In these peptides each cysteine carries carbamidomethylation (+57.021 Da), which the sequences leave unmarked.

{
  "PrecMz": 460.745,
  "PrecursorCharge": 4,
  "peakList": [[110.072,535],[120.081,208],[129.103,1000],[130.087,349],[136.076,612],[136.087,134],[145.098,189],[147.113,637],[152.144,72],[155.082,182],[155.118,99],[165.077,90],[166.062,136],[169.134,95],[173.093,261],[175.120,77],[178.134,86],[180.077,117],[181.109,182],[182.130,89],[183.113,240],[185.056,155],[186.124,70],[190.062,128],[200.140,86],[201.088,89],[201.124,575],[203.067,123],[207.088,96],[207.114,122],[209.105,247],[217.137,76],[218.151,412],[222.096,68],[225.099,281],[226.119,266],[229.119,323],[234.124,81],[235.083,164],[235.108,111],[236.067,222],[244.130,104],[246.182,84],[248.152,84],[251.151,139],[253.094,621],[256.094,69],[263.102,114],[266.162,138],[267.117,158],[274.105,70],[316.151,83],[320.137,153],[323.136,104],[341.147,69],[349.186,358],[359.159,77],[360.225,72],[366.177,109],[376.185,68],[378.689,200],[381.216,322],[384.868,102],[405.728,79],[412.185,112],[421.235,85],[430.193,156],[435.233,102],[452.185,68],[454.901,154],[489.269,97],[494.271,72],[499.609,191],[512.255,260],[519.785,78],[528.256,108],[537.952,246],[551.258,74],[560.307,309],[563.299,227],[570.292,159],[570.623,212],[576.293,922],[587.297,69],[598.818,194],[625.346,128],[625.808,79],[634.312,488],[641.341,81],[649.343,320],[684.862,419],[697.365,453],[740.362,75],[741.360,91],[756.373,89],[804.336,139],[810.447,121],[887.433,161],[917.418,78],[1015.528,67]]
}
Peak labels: y1 = 147.11; y2 = 246.18; y3 = 360.23; y4 = 489.27; y5 = 560.31; y6 = 697.37; y6++ = 349.19; y7 = 810.45; y7++ = 405.73; y9++ = 519.79; y10++ = 563.30; y11++ = 598.82; y12++ = 649.34; y13++ = 684.86; y14+++ = 499.61; y15+++ = 537.95; y16+++ = 576.29; b2 = 229.12; b9 = 917.42; y1-H2O = 129.10; y1-NH3 = 130.09; a2 = 201.12; a3 = 316.15; int(ATA-H2O) = 226.12; int(ATA) = 244.13; int(ASD-H2O) = 256.09; int(ASD) = 274.11; int(DDK) = 359.16; int(DDKA) = 430.19; imm. H = 110.07
ID: IDDKATASDLLHAENVK (99%)
Modified residues: none
Calculated mass: 1838.9374 Da
Intensity explained: 44%
Bonds covered: 16 of 16
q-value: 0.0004
Source protein: Radixin (MGAL_10B045626, A0A8B6GN93)
Precursor neutral mass: 1838.951 Da
Order not fixed by the main ion series: none

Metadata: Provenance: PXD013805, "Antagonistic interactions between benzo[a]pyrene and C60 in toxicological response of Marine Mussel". Sample: Mytilus galloprovincialis. Digestive gland homogenised in RIPA buffer; 100 µg protein digested by FASP with trypsin, STAGE-tip cleanup; nano RSLC separation, positive ESI on Orbitrap Velos Pro, data-dependent top-10 CID, label-free. Conditions of this sample: material: digestive gland. The proteins underwent trypsin digestion. The instrument was LTQ Orbitrap Velos.